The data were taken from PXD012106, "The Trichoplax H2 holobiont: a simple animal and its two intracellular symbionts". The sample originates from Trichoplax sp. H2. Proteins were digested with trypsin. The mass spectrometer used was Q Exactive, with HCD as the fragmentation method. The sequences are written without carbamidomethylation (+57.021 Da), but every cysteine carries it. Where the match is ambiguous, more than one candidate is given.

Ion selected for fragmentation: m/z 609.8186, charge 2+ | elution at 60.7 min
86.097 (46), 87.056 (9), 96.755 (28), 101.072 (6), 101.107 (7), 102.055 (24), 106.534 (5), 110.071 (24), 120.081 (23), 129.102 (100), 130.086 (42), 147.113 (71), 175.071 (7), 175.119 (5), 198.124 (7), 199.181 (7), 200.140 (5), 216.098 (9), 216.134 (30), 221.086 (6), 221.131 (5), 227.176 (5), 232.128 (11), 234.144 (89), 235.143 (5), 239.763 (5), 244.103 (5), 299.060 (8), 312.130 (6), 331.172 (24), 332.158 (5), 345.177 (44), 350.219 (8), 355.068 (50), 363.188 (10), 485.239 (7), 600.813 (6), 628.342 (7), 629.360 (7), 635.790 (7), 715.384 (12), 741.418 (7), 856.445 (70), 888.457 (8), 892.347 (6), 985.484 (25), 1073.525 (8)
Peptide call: SSRPSILDESK
Probability correct: 99%
Modifications: none
Formula: C50H87N15O20
Monoisotopic mass: 1217.6252 Da
Mass error: -2.1 ppm
Intensity explained: 69%
Protein: Uncharacterized protein (TRIADDRAFT_58711, B3S3G3)
Protein positions: 131-141
Observed mass: 1217.623 Da
Interpreted peaks: 86.097 = L/I immonium, 101.107 = K immonium, 102.055 = E immonium, 129.102 = y1-H2O, 130.086 = y1-NH3, 147.113 = y1, 175.071 = b2, 199.181 = int(IL-CO), 216.134 = y2-H2O, 227.176 = int(IL), 234.144 = y2, 331.172 = b3, 345.177 = y3-H2O, 363.188 = y3, 600.813 = p-H2O++, 628.342 = b6, 741.418 = b7, 856.445 = b8, 888.457 = y8, 985.484 = b9